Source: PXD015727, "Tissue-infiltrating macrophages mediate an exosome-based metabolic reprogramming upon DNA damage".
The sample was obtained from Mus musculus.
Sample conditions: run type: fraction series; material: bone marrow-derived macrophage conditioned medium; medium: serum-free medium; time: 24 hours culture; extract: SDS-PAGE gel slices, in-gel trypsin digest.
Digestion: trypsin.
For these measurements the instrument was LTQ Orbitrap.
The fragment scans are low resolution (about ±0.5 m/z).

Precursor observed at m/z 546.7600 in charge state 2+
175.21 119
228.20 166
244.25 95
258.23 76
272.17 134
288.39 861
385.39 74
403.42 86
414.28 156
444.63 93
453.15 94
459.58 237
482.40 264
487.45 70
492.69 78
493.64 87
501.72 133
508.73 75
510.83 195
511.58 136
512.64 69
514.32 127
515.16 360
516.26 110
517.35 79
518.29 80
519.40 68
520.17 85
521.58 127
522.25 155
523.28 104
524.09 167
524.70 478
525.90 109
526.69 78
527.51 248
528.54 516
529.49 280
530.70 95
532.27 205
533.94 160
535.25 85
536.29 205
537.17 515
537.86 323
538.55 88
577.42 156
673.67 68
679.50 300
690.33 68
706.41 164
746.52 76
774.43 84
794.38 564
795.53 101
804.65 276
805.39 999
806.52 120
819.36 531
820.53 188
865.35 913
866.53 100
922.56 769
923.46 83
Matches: {"[Carbamidomethyl]-LGADM[Oxidation]EDLR": 0.85}
Modifications: carbamidomethylation on the N-terminus and oxidation on M5; Precursor mass error: +12.5 ppm; Cleavages seen: 8 of 8; Protein: Apolipoprotein E (Apoe, P08226); Organism: Mus musculus; Stretches of unproven order: none
Peaks accounted for: 175.21 -> y1 | 228.20 -> b2 | 288.39 -> y2 | 385.39 -> y3-H2O | 403.42 -> y3 | 414.28 -> b4 | 514.32 -> y4-H2O | 532.27 -> y4 | 537.86 -> prec-H2O++ | 679.50 -> y5 | 690.33 -> b6 | 794.38 -> y6 | 795.53 -> y6 iso1 | 805.39 -> b7 | 806.52 -> b7 iso1 | 865.35 -> y7 | 866.53 -> y7 iso1 | 922.56 -> y8 | 923.46 -> y8 iso1